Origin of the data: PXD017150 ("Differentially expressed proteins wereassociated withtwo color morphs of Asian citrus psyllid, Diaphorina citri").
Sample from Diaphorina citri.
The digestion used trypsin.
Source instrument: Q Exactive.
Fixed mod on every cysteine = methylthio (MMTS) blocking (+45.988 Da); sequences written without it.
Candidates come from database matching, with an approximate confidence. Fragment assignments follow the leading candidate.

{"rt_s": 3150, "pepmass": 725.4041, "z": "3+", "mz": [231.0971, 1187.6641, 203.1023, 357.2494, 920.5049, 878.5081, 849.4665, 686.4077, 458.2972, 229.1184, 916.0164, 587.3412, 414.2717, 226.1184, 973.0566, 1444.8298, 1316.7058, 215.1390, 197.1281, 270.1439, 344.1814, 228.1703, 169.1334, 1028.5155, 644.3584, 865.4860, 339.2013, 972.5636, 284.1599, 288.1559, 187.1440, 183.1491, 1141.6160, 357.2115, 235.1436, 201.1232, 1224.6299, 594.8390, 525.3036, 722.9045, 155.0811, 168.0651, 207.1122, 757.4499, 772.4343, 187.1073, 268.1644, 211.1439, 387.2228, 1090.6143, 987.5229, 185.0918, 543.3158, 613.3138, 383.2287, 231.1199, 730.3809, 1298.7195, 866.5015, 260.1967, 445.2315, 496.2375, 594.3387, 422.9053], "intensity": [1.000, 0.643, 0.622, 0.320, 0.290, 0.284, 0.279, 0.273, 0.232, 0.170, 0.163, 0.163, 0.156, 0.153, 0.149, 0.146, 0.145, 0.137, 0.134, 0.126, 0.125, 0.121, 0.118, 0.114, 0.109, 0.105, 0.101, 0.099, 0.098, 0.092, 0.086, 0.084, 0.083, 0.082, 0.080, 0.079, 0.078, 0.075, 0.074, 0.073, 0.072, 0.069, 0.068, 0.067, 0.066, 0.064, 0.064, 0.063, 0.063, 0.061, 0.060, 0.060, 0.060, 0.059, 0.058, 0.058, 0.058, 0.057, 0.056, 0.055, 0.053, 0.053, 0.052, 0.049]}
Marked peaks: y2+ +IK 260.20; y3+ +P 357.25; y4+ +T 458.30; y5+ +E 587.34; y6+ +V 686.41; y7+ +Y 849.47; y8+ +A 920.50; y10+ +GL 1090.61; y11+ +P 1187.66; y11++ 594.34; y12+ +E 1316.71; y13+ +K 1444.83; y13++ 722.90; y14++ +V 772.43; y16++ +SV 865.49; y17++ +T 916.02; y18++ +I 972.56; b2+ +TE 231.10; b3+ +I 344.18; b4+ +T 445.23; b9+ 987.52; b11+ +PG 1141.62; y12-H2O+ 1298.72; b6-H2O+ 613.31; a2+ 203.10; internal-PG 155.08; internal-PI-CO 183.15; internal-SV 187.11; internal-IT-CO 187.14; internal-IT-H2O 197.13; internal-VE-CO 201.12; internal-PI 211.14; internal-IT 215.14; internal-VK 228.17; internal-VE 229.12; internal-PGL 268.16; internal-TSV-H2O 270.14; internal-TSV 288.16; internal-PGLA 339.20; internal-VKE 357.21; internal-TSVV 387.22; internal-SVVK 414.27; y11++ isotope 594.84; y18++ isotope 973.06
Peptide: TEITSVVKEPGLAYVETPIK - secure
Calculated mass: 2173.1882 Da | Mass error: +1.0 ppm | Bond coverage: 16 of 19 | Residues whose order the peaks leave open: T1-E2, S5-V6, I19-K20